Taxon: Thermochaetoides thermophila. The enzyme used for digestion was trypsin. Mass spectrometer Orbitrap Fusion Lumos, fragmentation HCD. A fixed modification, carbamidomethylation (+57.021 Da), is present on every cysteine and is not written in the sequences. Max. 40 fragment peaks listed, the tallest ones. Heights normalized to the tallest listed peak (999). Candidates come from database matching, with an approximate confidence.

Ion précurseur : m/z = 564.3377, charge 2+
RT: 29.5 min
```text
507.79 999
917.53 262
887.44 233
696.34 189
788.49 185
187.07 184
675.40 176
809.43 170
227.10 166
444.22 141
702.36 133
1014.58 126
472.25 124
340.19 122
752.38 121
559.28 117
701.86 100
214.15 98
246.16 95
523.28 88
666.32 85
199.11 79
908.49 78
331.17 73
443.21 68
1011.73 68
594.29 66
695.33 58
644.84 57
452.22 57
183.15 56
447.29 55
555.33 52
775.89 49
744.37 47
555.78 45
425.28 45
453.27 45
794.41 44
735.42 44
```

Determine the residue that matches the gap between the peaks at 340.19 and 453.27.
Here the gap is 113.08, a match for leucine or isoleucine (L/I) with its residue mass of 113.08.

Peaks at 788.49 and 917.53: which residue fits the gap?
Peak-to-peak difference 129.04; matches glutamate (E), residue mass 129.04.

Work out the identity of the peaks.
447.29 y4, 675.40 y6, 788.49 y7, 917.53 y8, 1014.58 y9, 507.79 y9^2+, 340.19 b3, 453.27 b4, 183.15 a2, 425.28 a4, 555.33 parent-18^2+, 199.11 int PE-28, 227.10 int PE

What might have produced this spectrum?
LPEIVEATKK
How sure: very high
Next best: -